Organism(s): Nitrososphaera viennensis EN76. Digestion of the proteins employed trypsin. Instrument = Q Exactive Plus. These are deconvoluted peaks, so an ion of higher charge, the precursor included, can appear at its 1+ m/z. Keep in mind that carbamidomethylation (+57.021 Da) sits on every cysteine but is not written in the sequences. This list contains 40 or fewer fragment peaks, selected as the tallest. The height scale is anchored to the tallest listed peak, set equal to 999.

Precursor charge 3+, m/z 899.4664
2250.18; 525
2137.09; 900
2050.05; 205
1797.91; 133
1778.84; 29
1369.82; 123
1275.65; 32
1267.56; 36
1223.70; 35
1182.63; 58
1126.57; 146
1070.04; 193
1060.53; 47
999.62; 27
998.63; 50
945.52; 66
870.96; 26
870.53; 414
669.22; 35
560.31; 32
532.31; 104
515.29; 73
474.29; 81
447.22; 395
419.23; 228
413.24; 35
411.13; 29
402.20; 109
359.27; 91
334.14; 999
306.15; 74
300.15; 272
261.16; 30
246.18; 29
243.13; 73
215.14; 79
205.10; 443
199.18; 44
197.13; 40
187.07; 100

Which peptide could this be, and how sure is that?
FGEILSCYEEVNEKKPSVIDIVK
Posterior probability: 0.99

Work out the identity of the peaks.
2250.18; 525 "y19"
2137.09; 900 "y18"
2050.05; 205 "y17"
1797.91; 133 "none"
1778.84; 29 "none"
1369.82; 123 "y12"
1275.65; 32 "b22++"
1267.56; 36 "none"
1223.70; 35 "none"
1182.63; 58 "none"
1126.57; 146 "none"
1070.04; 193 "none"
1060.53; 47 "y18-NH3++"
999.62; 27 "none"
998.63; 50 "y9"
945.52; 66 "y16++"
870.96; 26 "none"
870.53; 414 "y8"
669.22; 35 "none"
560.31; 32 "b5"
532.31; 104 "a5"
515.29; 73 "none"
474.29; 81 "y4"
447.22; 395 "b4"
419.23; 228 "a4"
413.24; 35 "int GEIL"
411.13; 29 "int SCY"
402.20; 109 "none"
359.27; 91 "y3"
334.14; 999 "b3"
306.15; 74 "a3"
300.15; 272 "int GEI"
261.16; 30 "none"
246.18; 29 "y2"
243.13; 73 "int EI"
215.14; 79 "int EI-CO"
205.10; 443 "b2"
199.18; 44 "none"
197.13; 40 "none"
187.07; 100 "int GE"

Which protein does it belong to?
Uncharacterized protein (NVIE_004690, A0A060HH37), residues 165 to 187.

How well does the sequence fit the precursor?
The theoretical m/z is 899.4666, which gives an error of -0.2 ppm.

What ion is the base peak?
The identity of the m/z 334.14 peak is b3: the first 3 residues (FGE), charge 1+.

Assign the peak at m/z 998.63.
m/z 998.63, ion y9, the last 9 residues (KPSVIDIVK), charge 1+.